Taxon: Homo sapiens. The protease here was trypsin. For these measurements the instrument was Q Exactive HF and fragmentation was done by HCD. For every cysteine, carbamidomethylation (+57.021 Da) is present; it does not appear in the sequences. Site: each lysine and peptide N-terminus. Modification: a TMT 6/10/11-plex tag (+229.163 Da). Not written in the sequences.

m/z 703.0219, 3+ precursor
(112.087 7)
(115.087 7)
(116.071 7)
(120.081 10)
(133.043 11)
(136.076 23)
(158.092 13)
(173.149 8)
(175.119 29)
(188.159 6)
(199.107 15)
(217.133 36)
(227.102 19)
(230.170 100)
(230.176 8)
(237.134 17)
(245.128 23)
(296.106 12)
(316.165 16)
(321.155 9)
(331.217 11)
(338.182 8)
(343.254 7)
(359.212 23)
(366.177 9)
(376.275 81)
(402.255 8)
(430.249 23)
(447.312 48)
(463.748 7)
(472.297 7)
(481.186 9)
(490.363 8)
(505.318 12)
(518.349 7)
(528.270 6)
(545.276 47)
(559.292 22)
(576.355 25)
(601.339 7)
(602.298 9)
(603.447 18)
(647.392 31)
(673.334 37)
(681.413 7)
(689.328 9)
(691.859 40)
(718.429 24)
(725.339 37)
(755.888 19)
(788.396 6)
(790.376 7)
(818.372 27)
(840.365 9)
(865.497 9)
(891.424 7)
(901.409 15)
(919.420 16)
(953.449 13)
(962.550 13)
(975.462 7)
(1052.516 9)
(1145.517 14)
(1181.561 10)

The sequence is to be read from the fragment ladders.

The neutral mass of the precursor (m/z 703.0219, 3+) is 2106.044 Da.

Starting from water plus a proton (19.018), the y series reads from the C-terminus:
y1 175.119: +156.101 = R
y2 338.182: +163.063 = Y
y? 725.339: +387.157 = residues not identified by this step
y? 840.365: +115.026 = D
y? 953.449: +113.084 = L/I
y? 1052.516: +99.067 = V
y? 1181.561: +129.045 = E
Difference between MH+ and the last y ion: 925.49 = residues not identified by this step

Here is the b series, read from the N-terminus and starting from a proton (1.007):
b1 359.212: +358.205 = E with the terminal +229.16
b2 430.249: +71.037 = A
b3 559.292: +129.043 = E
b4 673.334: +114.042 = N

From b 673.334, y 1181.561 and the neutral mass: 253.16 = maybe P + R; order not shown

From these steps alone: EAEN(253.16 Da)EVLD(387.157 Da)YR. Any L could be I.

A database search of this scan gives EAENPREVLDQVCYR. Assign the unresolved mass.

PR weighs 253.154, for the gap of 253.16.
QVC[Carbamidomethyl] weighs 387.158, for the gap of 387.157.
Calculated mass 2106.037 Da; observed 2106.044 Da.

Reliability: confident
Ion assignments: 112.087 is immonium R-NH3, 133.043 is immonium C(cam), 136.076 is immonium Y, 158.092 is y1-NH3, 175.119 is y1, 230.170 is whole tag, 321.155 is y2-NH3, 331.217 is a1, 338.182 is y2, 359.212 is b1, 402.255 is a2, 430.249 is b2, 463.748 is b6(2+), 481.186 is y3-NH3, 528.270 is b7(2+), 559.292 is b3, 673.334 is b4, 691.859 is b10(2+), 725.339 is y5, 755.888 is b11(2+), 840.365 is y6, 953.449 is y7, 1052.516 is y8, 1181.561 is y9